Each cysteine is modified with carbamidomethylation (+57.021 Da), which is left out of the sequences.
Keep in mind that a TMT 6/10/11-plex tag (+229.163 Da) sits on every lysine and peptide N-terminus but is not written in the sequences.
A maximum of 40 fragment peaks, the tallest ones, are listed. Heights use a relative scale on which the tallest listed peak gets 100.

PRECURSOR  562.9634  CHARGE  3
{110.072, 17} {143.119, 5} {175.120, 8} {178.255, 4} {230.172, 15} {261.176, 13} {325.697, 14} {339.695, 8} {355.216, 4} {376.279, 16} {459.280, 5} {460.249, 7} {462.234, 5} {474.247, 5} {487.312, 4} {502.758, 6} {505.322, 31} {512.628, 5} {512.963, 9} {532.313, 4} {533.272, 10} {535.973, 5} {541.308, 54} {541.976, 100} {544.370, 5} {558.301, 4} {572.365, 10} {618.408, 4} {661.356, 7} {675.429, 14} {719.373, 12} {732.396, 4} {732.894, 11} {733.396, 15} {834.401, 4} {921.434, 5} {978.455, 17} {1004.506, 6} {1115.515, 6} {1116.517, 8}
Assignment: unidentified
Observed mass: 1685.868 Da

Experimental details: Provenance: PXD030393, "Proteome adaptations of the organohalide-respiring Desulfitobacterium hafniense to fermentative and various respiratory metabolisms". Sample organism: Desulfitobacterium hafniense DCB-2. Conditions of this sample: strain: DCB-2; material: cells; extract: OFF-Gel peptide fraction; fraction: 03. Proteins were cut into peptides with trypsin. Peptides were fragmented with HCD and the spectra were recorded on Orbitrap Fusion Lumos.